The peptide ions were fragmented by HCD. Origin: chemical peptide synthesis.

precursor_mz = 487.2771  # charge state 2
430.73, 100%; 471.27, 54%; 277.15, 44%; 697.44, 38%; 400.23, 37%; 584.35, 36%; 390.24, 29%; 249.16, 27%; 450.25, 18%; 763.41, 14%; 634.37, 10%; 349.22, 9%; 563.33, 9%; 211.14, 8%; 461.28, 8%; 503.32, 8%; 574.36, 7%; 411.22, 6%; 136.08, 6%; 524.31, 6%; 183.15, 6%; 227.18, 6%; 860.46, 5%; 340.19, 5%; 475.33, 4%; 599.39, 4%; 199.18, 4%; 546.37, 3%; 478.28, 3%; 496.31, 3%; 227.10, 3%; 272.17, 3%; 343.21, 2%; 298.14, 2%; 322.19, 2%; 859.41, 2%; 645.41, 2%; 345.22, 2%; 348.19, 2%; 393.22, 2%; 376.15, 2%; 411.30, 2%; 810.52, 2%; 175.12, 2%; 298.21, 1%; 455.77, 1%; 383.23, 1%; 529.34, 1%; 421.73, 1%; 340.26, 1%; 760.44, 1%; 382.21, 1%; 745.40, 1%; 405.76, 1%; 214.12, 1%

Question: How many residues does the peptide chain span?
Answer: The peptide has 9 residues.

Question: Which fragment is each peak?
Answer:
y1+: 175.12
a2+: 183.15
b2+: 211.14
int(PEA): 298.14
y2+: 322.19
b3+: 340.19
y7++: 382.21
a4+: 383.23
y3+: 393.22
b4+: 411.22
y8-H2O++: 421.73
y8++: 430.73
y4+: 450.25
a5+: 496.31
b5+: 524.31
y5+: 563.33
y6+: 634.37
y7-H2O+: 745.40
y7+: 763.41
y8+: 860.46

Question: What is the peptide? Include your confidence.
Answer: LPEALGAFR (confidence 0.99)

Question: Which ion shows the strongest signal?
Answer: The signal at m/z 430.73 corresponds to y8++, namely the last 8 residues (PEALGAFR), charge 2+.

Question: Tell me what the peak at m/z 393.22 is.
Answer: m/z 393.22 is y3+: the last 3 residues (AFR), charge 1+.

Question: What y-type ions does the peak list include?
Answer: y1, y2, y3, y4, y5, y6, y7 and y8.

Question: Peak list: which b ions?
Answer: b2, b3, b4 and b5.